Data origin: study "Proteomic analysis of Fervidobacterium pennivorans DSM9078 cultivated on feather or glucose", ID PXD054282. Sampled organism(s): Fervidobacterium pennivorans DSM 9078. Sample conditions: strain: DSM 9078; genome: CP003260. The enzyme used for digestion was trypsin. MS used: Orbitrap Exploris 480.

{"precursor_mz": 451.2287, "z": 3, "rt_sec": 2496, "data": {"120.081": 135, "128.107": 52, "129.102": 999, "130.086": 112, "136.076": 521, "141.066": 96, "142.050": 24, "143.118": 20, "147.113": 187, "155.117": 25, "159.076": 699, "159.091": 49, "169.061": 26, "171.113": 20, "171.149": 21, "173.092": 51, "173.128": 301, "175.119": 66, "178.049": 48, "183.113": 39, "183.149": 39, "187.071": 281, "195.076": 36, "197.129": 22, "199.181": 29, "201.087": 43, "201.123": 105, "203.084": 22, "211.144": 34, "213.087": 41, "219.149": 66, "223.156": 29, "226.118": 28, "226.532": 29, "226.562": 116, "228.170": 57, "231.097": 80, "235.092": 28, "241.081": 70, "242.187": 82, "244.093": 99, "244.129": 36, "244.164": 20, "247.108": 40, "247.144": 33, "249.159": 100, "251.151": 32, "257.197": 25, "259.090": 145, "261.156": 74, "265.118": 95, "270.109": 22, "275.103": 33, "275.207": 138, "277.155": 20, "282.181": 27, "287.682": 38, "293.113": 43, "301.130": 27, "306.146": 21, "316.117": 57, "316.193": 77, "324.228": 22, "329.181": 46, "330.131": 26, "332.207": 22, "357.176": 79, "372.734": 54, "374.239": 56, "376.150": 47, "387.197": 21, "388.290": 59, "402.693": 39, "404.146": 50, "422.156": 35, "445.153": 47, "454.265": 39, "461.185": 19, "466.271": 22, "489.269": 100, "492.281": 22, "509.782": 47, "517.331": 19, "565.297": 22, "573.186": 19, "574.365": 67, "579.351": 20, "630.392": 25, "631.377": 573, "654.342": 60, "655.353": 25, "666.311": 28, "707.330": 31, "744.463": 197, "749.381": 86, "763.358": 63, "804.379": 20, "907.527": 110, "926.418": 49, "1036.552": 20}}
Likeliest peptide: DAEEYLGGEIKK
Match probability: 0.99
Alternative assignments: none close
Mods: none
Elemental formula: C59H94N14O22
Monoisotopic mass: 1350.6667 Da
Error: -1.8 ppm
Matched intensity: 63%
Source protein: Chaperone protein DnaK (dnaK, H9UDN2)
Taxon: Fervidobacterium pennivorans
Measured neutral mass: 1350.664 Da
Peaks accounted for:
147.113 y1 +K
275.207 y2 +K
388.290 y3 +I
517.331 y4 +E
574.365 y5 +G
287.682 y5^2
631.377 y6 +G
316.193 y6^2
744.463 y7 +L
372.734 y7^2
907.527 y8 +Y
454.265 y8^2
1036.552 y9 +E
187.071 b2 +DA
316.117 b3 +E
445.153 b4 +E
129.102 y1-H2O
130.086 y1-NH3
257.197 y2-H2O
509.782 y9-H2O^2
169.061 b2-H2O
159.076 a2
143.118 int(LG-CO)
171.113 int(LG)
173.092 int(AE-CO)
201.087 int(AE)
242.187 int(IK)
244.093 int(GGE)
249.159 int(YL-CO)
265.118 int(EY-CO)
275.103 int(EY-H2O)
277.155 int(YL)
293.113 int(EY)
330.131 int(AEE)
357.176 int(LGGE)
404.146 int(EEY-H2O)
422.156 int(EEY)
136.076 Y immonium